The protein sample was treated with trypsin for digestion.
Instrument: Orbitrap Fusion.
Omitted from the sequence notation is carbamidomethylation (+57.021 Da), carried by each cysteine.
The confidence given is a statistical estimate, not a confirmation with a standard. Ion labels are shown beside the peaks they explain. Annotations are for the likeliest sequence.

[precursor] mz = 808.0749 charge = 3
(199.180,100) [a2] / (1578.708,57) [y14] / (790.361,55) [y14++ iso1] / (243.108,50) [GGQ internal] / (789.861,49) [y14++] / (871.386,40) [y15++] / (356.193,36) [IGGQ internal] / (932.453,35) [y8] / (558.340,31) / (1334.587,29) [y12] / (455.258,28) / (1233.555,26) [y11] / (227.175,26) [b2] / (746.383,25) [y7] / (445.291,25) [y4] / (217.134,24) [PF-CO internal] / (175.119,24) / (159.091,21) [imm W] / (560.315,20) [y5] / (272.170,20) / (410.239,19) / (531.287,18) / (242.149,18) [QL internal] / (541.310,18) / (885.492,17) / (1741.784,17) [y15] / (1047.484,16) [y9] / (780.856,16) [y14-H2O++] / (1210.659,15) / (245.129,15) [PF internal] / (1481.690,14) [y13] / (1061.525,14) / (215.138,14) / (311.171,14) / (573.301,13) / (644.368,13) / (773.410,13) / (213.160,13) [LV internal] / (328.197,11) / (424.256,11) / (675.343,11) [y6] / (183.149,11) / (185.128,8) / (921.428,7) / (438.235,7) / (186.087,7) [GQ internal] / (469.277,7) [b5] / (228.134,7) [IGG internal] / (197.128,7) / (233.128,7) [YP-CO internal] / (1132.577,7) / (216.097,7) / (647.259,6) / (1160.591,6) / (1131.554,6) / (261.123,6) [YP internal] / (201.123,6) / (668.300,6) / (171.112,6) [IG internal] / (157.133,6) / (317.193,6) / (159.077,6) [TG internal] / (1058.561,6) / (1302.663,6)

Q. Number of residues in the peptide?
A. It contains 22 residues.

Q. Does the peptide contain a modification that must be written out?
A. The answer is no.

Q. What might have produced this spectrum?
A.
- LIGGQLVYPFTGEDWADDAARK (prob. 99%)

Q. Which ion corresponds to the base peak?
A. The peak at m/z 199.180 is a2: the first 2 residues (LI), charge 1+, minus CO.

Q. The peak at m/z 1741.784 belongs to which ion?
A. The identity of the m/z 1741.784 peak is y15: the last 15 residues (YPFTGEDWADDAARK), charge 1+.

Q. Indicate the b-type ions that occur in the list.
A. b2 and b5.

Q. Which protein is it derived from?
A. [acyl-carrier-protein] S-malonyltransferase (SPO0586, Q5LVV9, Ruegeria pomeroyi), residues 130 to 151.